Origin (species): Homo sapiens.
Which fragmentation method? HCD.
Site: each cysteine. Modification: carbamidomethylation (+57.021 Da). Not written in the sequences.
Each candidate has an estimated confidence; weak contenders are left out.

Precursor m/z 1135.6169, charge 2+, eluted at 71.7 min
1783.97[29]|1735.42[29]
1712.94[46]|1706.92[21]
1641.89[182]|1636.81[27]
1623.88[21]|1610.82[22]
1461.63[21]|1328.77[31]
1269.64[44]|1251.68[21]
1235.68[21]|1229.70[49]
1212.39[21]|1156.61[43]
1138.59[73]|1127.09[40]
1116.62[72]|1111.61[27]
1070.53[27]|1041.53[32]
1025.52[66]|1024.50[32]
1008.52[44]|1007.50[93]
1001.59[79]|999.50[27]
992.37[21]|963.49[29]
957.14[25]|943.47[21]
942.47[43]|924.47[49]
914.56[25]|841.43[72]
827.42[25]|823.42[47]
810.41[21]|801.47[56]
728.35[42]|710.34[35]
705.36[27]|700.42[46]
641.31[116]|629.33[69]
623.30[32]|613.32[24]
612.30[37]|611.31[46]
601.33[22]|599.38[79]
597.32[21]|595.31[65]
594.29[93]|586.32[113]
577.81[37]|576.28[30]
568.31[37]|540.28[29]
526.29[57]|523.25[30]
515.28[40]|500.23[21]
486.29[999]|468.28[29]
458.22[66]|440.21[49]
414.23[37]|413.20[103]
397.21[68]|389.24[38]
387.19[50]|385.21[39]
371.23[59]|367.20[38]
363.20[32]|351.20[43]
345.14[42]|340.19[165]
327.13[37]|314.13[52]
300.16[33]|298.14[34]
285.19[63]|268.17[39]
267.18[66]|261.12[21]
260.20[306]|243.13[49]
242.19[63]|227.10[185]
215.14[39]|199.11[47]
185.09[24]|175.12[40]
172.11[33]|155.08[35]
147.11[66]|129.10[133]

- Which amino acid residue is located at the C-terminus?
  K, that is, lysine.

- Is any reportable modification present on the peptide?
  Yes. Present: carbamylation on the N-terminus.

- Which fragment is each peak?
  486.29 (y4), 260.20 (y2), 227.10 (int PE), 1641.89 (y15), 340.19 (int IPE), 129.10 (y1-18), 641.31 (int PTDVLD), 413.20 (int PTDV), 599.38 (y5), 1001.59 (y9), 1116.62 (y10), 629.33 (b6), 397.21 (b3-17), 147.11 (y1), 267.18 (b2-18), 242.19 (y2-18), 285.19 (b2), 371.23 (y3-18), 526.29 (int PTDVL), 801.47 (y7), 314.13 (int PTD), 387.19 (int LEGS), 1229.70 (y11), 243.13 (int LE), 199.11 (int PT), 611.31 (b6-18), 700.42 (y6), 1712.94 (y16), 1269.64 (b12), 345.14 (int EGSA), 1127.09 (precursor-17^2), 215.14 (int LT), 268.17 (b2-17), 389.24 (y3), 577.81 (b11^2), 414.23 (b3), 612.30 (b6-17), 300.16 (int LEG), 172.11 (b1), 1024.50 (b10-17), 1041.53 (b10), 1328.77 (y12), 540.28 (b5-18), 468.28 (y4-18), 914.56 (y8), 827.42 (b8), 601.33 (a6), 1623.88 (y15-18), 810.41 (b8-17)

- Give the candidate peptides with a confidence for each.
  (carb)-KLEGSAPTDVLDSLTTIPELK - 0.90

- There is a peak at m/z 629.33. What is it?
  The identity of the m/z 629.33 peak is b6: the first 6 residues (KLEGSA), charge 1+.

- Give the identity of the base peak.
  m/z 486.29 is assigned as y4, that is, the last 4 residues (PELK), charge 1+.